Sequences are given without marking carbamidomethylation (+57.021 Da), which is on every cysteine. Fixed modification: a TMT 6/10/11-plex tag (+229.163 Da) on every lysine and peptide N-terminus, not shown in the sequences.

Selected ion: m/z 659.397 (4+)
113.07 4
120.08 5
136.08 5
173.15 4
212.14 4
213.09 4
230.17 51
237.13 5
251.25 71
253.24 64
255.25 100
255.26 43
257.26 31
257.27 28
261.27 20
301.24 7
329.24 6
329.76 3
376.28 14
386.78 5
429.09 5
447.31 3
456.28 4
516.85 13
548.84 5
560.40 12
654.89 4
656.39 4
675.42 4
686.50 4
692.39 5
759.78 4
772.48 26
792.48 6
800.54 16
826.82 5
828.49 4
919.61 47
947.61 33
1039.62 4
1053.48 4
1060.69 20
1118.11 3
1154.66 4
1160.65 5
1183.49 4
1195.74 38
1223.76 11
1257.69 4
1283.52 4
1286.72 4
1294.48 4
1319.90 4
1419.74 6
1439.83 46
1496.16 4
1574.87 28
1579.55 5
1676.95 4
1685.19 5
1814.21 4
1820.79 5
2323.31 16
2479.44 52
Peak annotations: 376.28 y(1); 447.31 y(2); 560.40 y(3); 675.42 y(4); 772.48 y(5); 548.84 y(8)^2+; 1195.74 y(9); 1574.87 y(12); 329.24 b(1); 686.50 b(2); 800.54 b(3); 947.61 b(4); 1060.69 b(5); 1223.76 b(6); 1439.83 b(8); 692.39 b(14)^3+; 456.28 y(6)-NH3^2+; 301.24 a(1); 919.61 a(4); 654.89 prec-H2O^4+; 120.08 immonium F; 136.08 immonium Y; 230.17 cleaved tag
Proposed sequence: VKNFIYTDVAPRPDLAK
Probability: 99%
Alternative assignments: none
Matched intensity: 41%
Bonds covered: 13 of 16
Protein match: Glyoxylate reductase/hydroxypyruvate reductase (A0A3Q2GP95)
Residues: 207-223
Species: Cyprinodon variegatus
Precursor neutral mass: 2633.559 Da
Stretches of unproven order: T7-D8, A10-R12

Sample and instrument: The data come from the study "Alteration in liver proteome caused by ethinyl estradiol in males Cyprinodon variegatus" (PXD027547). Source species: Cyprinodon variegatus. Sample details: run type: fraction series; material: liver; sex: male; TMT mix: 5 ethinyl estradiol 100 ng/L pools and 5 solvent control (DMSO) pools; time: 7 days exposure. The peptides come from proteins digested with trypsin. Note that the instrument was LTQ Orbitrap Elite.